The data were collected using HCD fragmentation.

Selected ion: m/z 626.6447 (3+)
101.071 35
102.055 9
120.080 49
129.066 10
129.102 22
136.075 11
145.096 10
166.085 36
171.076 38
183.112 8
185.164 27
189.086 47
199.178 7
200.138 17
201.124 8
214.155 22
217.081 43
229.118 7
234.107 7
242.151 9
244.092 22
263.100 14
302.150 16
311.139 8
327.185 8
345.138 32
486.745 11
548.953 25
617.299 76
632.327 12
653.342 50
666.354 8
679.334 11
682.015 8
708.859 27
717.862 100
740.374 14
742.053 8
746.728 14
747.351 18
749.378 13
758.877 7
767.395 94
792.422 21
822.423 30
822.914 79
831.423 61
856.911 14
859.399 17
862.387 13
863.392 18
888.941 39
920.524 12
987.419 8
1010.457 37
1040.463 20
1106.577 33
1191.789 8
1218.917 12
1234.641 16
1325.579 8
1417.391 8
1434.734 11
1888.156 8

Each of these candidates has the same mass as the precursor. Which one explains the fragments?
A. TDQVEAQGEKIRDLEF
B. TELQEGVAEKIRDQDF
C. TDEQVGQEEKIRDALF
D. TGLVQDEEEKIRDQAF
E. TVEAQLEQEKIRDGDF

TDQVEAQGEKIRDLEF, listed as A. Looking at matched b and y ions, we get 15 for A, 3 for B, 6 for C, 3 for D and 4 for E.

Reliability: confident, 99%
Peak annotations: 101.071 [imm Q], 102.055 [imm E], 120.080 [imm F], 166.085 [y1], 189.086 [a2], 201.124 [int(VE-28)], 217.081 [b2], 229.118 [int(VE)], 244.092 [int(DQ)], 345.138 [b3], 653.342 [y11^2], 679.334 [y5], 708.859 [y12-18^2], 717.862 [y12^2], 758.877 [y13-17^2], 767.395 [y13^2], 792.422 [y6], 822.423 [y14-18^2], 822.914 [y14-17^2], 831.423 [y14^2], 856.911 [b15^2], 888.941 [y15^2], 920.524 [y7], 1106.577 [y9], 1234.641 [y10], 1434.734 [y12]